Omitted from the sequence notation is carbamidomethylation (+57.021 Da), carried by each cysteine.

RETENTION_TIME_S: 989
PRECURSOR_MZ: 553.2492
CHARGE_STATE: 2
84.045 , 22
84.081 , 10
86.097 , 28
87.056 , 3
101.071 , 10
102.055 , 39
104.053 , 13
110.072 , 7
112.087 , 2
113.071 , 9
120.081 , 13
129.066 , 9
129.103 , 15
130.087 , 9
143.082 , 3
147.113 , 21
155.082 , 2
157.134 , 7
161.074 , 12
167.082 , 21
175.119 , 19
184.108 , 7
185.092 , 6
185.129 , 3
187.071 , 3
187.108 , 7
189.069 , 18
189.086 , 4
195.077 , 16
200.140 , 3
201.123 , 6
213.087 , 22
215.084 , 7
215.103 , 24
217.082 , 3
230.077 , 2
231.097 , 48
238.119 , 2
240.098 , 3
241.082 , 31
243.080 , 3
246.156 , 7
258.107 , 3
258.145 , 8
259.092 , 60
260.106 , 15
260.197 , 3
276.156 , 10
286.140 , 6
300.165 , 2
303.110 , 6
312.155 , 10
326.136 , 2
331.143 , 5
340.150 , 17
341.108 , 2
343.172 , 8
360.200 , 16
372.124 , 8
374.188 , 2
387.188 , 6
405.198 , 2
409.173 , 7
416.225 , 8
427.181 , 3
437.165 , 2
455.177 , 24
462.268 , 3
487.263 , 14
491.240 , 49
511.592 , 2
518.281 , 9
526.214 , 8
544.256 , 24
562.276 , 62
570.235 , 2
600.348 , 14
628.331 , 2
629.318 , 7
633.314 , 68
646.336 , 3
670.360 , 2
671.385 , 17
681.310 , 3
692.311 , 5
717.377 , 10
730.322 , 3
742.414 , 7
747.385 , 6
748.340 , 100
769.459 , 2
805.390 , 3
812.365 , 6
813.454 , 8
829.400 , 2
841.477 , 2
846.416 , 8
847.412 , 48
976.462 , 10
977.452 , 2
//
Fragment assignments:
* 84.05 = immonium E-H2O
* 87.06 = immonium N
* 102.06 = a1
* 104.05 = immonium M
* 112.09 = immonium R-NH3
* 143.08 = int. AA
* 175.12 = y1
* 187.07 = int. DA
* 187.11 = int. VD-CO
* 215.10 = int. VD
* 231.10 = a2
* 241.08 = b2-H2O
* 246.16 = y2
* 258.11 = int. DAA
* 259.09 = b2
* 286.14 = int. VDA
* 340.15 = b3-H2O
* 343.17 = y3-NH3
* 360.20 = y3
* 455.18 = b4-H2O
* 491.24 = y4
* 526.21 = b5-H2O
* 562.28 = y5
* 633.31 = y6
* 748.34 = y7
* 829.40 = y8-H2O
* 847.41 = y8
Rank 1: EEVDAAMNAR - firm, 99%
Modified residues: none
Theoretical neutral mass: 1104.4870 Da
Bonds covered: 8 of 9

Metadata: The biological material was derived from Homo sapiens. Precursors were fragmented using HCD.